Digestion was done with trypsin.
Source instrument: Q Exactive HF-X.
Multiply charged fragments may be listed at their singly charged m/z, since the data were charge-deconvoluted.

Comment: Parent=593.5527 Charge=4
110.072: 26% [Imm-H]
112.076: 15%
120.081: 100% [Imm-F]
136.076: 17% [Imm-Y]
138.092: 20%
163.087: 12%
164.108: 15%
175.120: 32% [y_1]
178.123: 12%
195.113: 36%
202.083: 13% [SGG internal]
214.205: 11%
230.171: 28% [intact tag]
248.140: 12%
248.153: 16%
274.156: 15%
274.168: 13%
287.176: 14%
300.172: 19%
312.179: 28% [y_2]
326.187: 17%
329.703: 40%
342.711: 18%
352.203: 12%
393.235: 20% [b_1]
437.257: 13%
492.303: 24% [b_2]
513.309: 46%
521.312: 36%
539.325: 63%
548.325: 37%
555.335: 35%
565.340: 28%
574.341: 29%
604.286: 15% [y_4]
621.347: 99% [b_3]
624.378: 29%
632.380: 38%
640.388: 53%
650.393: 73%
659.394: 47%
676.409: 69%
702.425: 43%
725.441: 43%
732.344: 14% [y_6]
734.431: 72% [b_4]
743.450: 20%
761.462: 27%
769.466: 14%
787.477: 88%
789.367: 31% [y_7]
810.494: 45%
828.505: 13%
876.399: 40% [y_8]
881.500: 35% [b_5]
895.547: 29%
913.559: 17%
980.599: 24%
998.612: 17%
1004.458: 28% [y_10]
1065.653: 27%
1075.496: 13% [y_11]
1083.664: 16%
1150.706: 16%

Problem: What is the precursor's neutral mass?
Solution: 2370.182 Da, where the mass equals 4 times (m/z − 1.00728).

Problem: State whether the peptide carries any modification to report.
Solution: Yes. Mods: a TMT 6/10/11-plex tag on the N-terminus.

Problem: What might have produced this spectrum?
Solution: (+229.16)-YVELFLNSTAGASGGAYEHR (99%)

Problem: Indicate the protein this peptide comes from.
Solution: Heterogeneous nuclear ribonucleoprotein H (HNRNPH1, P31943), residues 356 to 375.

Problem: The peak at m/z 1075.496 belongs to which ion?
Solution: m/z 1075.496 is assigned as y_11, that is, the last 11 residues (AGASGGAYEHR), charge 1+.

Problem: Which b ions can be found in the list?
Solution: b1, b2, b3, b4 and b5.

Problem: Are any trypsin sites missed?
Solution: Zero.